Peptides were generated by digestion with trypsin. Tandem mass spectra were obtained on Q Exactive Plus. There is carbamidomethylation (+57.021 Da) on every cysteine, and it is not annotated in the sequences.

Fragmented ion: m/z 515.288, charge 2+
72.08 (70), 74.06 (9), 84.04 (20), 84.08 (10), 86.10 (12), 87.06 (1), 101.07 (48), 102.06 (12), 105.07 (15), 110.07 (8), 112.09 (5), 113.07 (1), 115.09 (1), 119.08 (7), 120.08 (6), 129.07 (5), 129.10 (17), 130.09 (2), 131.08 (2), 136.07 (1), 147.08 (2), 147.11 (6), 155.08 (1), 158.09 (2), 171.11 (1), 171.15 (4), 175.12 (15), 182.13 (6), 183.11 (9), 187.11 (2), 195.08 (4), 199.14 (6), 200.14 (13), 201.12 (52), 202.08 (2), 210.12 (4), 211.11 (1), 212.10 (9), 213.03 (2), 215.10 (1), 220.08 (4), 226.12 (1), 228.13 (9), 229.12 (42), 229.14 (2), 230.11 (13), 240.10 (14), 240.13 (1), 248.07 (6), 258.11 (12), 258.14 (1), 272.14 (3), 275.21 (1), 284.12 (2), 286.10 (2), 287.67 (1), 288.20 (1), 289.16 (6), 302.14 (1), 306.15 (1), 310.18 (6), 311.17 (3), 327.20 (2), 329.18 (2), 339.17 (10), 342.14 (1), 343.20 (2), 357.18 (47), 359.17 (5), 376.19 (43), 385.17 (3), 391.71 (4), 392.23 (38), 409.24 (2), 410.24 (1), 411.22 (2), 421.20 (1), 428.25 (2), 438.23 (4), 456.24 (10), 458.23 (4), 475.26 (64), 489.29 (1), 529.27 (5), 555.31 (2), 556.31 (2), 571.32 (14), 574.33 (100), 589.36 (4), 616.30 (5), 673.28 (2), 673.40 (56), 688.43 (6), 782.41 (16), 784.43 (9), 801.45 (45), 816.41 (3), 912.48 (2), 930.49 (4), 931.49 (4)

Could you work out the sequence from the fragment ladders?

At charge 2+, a precursor m/z of 515.288 gives a neutral mass of 1028.561 Da.

Reading from the C-terminal end, the y series starts at water plus a proton (19.018):
y1 175.12: +156.10 = R
y2 289.16: +114.04 = N
y3 376.19: +87.03 = S
y4 475.26: +99.07 = V
y5 574.33: +99.07 = V
y6 673.40: +99.07 = V
y7 801.45: +128.05 = Q
The whole peptide (MH+) lies 228.12 above the last y ion, matching a gap consistent with D + L/I, or E + V

We read the b series from the N-terminus, starting from a proton (1.007):
b2 229.12: +228.11 = a gap consistent with D + L/I, or E + V, or M + P
b3 357.18: +128.06 = Q
b4 456.24: +99.06 = V
b5 555.31: +99.07 = V

Together the steps give <gap 228.11>QVVVSNR, with each open stretch written as its mass.

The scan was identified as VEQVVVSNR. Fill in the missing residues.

VE weighs 228.111, for the gap of 228.11.
Peptide mass: 1028.561 Da (calculated).

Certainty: 99%
Marked peaks: {"immonium V": 72.08, "immonium E-18": 84.04, "immonium N": 87.06, "immonium Q": 101.07, "immonium E": 102.06, "immonium R-17": 112.09, "y1-17": 158.09, "internal VV-28": 171.15, "y1": 175.12, "internal VS": 187.11, "internal VV": 199.14, "internal QV-28": 200.14, "a2": 201.12, "internal SN": 202.08, "b2-18": 211.11, "internal QV": 228.13, "b2": 229.12, "internal EQ-28": 230.11, "internal EQ-18": 240.10, "internal EQ": 258.11, "y2-17": 272.14, "y5(2+)": 287.67, "y2": 289.16, "internal QVV": 327.20, "a3": 329.18, "b3-18": 339.17, "b3": 357.18, "y3-17": 359.17, "y3": 376.19, "y7-18(2+)": 392.23, "a4": 428.25, "b4-18": 438.23, "b4": 456.24, "y4-17": 458.23, "y4": 475.26, "b5": 555.31, "y5-18": 556.31, "y5": 574.33, "y6": 673.40, "y7-17": 784.43, "y7": 801.45, "y8-18": 912.48}